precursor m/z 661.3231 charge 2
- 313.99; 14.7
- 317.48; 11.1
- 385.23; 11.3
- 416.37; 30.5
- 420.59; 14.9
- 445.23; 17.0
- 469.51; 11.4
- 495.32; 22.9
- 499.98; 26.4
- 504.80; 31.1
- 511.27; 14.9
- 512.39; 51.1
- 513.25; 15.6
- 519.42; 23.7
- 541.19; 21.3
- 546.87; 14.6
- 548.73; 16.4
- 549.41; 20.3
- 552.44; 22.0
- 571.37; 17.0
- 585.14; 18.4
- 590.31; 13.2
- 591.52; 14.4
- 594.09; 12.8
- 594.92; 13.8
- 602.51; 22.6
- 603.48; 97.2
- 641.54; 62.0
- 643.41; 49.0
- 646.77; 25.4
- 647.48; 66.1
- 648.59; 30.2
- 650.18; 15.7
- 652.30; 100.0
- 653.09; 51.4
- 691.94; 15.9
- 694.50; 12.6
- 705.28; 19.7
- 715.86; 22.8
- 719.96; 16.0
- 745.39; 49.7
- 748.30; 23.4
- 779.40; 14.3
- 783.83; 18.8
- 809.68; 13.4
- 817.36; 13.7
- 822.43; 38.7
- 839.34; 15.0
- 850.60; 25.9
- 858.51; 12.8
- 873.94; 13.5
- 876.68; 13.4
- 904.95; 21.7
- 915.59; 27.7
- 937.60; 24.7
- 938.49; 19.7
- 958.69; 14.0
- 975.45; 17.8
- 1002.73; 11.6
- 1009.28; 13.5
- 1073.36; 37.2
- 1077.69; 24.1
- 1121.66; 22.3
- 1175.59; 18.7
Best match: AELADT[Phospho]PVAGAVK [high, 99%]
Modifications: phosphorylation on T6
Chemical formula: C54H93N14O22P
Precursor mass error: -0.8 ppm
Share of listed intensity explained: 29%
Measured neutral mass: 1320.632 Da
Stretches of unproven order: A1-E2, P7-V8, A9-G10, A11-V12
Fragment assignments: 317.48 y(3) | 385.23 b(4) | 445.23 y(5) | 469.51 y(9)^2 | 504.80 y(10)^2 | 512.39 y(11)-H3PO4^2 | 641.54 y(7) | 652.30 parent-H2O^2 | 779.40 b(8)-H3PO4 | 822.43 y(8) | 850.60 b(9)-H3PO4 | 937.60 y(9) | 1077.69 b(12)-H3PO4 | 1121.66 y(11) | 1175.59 b(12)

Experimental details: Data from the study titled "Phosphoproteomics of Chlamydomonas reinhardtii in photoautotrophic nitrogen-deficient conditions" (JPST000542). Phosphopeptide-enriched digests of Chlamydomonas cells analysed by LC-MS/MS on an LTQ Orbitrap. The sample: organism: Chlamydomonas reinhardtii; material: cells; genotype: wild type; medium: photoautotrophic, nitrogen-deficient, air with 5% CO2. Proteins were proteolysed with trypsin. Instrument | LTQ Orbitrap. Fragment m/z values are accurate only to about 0.5.